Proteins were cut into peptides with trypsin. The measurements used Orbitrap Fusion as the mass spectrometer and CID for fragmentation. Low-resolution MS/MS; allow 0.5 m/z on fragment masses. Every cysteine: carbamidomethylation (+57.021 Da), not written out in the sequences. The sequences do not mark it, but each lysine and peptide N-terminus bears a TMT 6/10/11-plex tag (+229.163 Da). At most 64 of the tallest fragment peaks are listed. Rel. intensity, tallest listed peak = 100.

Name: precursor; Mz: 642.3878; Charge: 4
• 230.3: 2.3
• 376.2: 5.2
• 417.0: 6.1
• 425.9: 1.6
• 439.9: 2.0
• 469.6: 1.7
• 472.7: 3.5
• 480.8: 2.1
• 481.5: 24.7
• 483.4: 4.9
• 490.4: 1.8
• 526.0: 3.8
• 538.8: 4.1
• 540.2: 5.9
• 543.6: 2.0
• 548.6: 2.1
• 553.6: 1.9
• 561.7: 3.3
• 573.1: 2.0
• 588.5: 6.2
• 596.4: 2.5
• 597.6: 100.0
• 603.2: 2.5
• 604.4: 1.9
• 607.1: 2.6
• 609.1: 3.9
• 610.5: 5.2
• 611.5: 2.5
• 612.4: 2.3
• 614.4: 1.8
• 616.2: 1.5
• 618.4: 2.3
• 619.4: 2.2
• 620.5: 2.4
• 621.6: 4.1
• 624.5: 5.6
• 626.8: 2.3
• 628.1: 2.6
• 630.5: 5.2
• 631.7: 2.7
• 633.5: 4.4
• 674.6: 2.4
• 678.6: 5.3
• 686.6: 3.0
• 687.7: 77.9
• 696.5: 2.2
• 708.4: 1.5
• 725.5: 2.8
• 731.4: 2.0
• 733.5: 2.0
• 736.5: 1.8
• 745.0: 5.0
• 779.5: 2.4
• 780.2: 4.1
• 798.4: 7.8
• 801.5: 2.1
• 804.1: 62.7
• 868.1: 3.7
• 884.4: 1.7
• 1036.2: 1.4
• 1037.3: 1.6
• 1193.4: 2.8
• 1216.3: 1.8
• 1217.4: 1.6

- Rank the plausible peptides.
  YKQSLDPTVDEVKK
Posterior probability: 0.99

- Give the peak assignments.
  481.5,y4++
687.7,y8++
745.0,y9++
801.5,y10++
483.4,b4++
597.6,b6++
696.5,b8++
868.1,b11++